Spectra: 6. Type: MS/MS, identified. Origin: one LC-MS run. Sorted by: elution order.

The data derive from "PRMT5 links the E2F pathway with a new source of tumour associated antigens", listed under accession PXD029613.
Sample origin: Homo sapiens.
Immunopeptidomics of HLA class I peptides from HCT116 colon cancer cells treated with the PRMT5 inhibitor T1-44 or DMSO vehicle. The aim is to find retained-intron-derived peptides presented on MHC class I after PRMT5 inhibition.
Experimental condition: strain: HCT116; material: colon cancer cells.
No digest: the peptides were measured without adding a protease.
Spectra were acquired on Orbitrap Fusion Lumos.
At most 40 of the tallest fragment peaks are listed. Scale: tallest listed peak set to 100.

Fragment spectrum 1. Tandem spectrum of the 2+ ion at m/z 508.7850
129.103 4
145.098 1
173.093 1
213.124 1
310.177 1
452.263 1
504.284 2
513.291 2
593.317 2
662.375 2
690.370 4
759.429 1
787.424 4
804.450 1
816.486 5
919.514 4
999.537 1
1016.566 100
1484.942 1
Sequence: ERARPPPPP, probability 85%
Peak annotations: 213.124 y(2) | 310.177 y(3) | 504.284 y(5) | 513.291 b(4) | 593.317 b(5)-NH3 | 690.370 b(6)-NH3 | 787.424 b(7)-NH3 | 804.450 b(7) | 1016.566 prec

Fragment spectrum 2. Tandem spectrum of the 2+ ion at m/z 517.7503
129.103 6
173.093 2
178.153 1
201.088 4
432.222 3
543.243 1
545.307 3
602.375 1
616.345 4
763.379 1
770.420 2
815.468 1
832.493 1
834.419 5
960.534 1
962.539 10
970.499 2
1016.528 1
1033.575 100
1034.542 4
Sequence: AEAM(+15.99)ALGREA, probability 90%
Peak annotations: 173.093 a(2) | 201.088 b(2) | 432.222 y(4) | 545.307 y(5) | 616.345 y(6) | 763.379 y(7) | 770.420 y(8)-CH4SO | 834.419 y(8)

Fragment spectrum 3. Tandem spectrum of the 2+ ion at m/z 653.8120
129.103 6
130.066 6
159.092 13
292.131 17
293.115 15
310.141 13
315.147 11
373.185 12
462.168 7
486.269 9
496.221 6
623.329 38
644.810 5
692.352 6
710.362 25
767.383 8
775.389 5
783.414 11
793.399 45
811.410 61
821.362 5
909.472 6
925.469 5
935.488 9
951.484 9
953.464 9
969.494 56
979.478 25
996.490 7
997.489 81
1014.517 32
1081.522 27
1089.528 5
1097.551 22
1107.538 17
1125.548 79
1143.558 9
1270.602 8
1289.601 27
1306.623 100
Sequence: RTDLHSTWQY, probability 99%
Peak annotations: 159.092 imm(W) | 292.131 y(2)-H2O | 293.115 y(2)-NH3 | 310.141 y(2) | 315.147 internal WQ | 373.185 b(3) | 486.269 b(4) | 496.221 y(3) | 623.329 b(5) | 644.810 prec-H2O^2 | 692.352 b(6)-H2O | 710.362 b(6) | 783.414 a(7) | 793.399 b(7)-H2O | 811.410 b(7) | 821.362 y(6) | 969.494 a(8) | 979.478 b(8)-H2O | 997.489 b(8) | 1097.551 a(9) | 1107.538 b(9)-H2O | 1125.548 b(9) | 1306.623 prec

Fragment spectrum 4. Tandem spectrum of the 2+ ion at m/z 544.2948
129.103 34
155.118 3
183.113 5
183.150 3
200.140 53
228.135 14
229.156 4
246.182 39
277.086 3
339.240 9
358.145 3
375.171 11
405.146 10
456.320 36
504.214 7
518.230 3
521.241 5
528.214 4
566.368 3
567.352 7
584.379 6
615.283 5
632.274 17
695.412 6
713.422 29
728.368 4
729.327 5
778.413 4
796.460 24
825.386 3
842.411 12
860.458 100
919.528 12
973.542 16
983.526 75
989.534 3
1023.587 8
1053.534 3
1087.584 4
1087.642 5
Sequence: NLM(+15.99)EQPIKV, probability 99%
Peak annotations: 200.140 a(2) | 228.135 b(2) | 229.156 y(2)-NH3 | 246.182 y(2) | 277.086 internal M(+15.99)E | 339.240 internal PIK | 358.145 b(3)-NH3 | 375.171 b(3) | 405.146 internal M(+15.99)EQ | 456.320 y(4) | 504.214 b(4) | 518.230 internal LM(+15.99)EQ | 567.352 y(5)-NH3 | 584.379 y(5) | 632.274 b(5) | 695.412 y(6)-H2O | 713.422 y(6) | 729.327 b(6) | 778.413 b(7)-CH4SO | 796.460 y(7)-CH4SO | 825.386 b(7)-NH3 | 842.411 b(7) | 860.458 y(7) | 973.542 y(8) | 1087.584 prec

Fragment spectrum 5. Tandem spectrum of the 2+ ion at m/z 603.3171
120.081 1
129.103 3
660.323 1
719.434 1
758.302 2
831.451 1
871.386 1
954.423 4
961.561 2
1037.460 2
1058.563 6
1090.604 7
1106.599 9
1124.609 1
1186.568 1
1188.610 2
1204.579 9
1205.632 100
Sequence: DELEGRRIAF, probability 90%
Peak annotations: 120.081 imm(F) | 719.434 y(6) | 831.451 y(7)-NH3 | 961.561 y(8) | 1090.604 y(9) | 1205.632 prec

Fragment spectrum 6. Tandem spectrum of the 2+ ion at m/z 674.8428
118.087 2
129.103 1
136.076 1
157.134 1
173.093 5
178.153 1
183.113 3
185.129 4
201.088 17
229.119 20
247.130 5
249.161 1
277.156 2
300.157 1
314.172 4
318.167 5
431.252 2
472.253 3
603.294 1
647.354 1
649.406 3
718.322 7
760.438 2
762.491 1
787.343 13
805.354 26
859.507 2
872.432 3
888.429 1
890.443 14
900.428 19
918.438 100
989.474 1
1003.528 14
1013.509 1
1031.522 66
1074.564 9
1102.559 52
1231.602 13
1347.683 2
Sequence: RSLDMDSIIAEV, probability 99%
Peak annotations: 118.087 y(1) | 157.134 internal IA-CO | 173.093 internal AE-CO | 185.129 internal IA | 201.088 internal AE | 229.119 y(2)-H2O | 247.130 y(2) | 300.157 y(3)-H2O | 314.172 internal IAE | 318.167 y(3) | 431.252 y(4) | 472.253 b(4) | 603.294 b(5) | 718.322 b(6) | 787.343 b(7)-H2O | 805.354 b(7) | 890.443 a(8) | 900.428 b(8)-H2O | 918.438 b(8) | 1003.528 a(9) | 1013.509 b(9)-H2O | 1031.522 b(9) | 1074.564 a(10) | 1102.559 b(10) | 1231.602 b(11)